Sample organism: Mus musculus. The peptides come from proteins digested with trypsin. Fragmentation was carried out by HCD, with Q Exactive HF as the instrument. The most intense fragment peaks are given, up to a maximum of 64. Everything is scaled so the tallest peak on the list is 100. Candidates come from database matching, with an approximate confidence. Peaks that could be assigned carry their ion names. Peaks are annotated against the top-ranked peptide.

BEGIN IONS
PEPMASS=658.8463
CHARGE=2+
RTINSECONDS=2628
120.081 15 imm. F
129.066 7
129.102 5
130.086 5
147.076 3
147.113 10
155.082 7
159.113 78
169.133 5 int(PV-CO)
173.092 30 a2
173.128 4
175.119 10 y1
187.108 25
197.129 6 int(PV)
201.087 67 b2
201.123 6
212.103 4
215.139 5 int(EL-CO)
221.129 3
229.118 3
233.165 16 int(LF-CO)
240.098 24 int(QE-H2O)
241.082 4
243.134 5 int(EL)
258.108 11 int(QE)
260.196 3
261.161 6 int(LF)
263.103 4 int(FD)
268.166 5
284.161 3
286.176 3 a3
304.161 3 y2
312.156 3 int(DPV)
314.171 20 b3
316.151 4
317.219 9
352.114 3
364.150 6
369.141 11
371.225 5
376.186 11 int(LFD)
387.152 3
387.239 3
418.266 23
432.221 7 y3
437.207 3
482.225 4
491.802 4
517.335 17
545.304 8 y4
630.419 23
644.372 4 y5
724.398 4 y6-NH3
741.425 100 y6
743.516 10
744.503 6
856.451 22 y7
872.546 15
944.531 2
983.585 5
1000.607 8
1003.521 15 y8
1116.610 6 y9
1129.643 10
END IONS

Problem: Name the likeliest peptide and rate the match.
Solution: AELFDPVIQER
Match confidence: 0.99
Close rivals: nothing close

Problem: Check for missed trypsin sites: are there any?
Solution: Zero missed sites.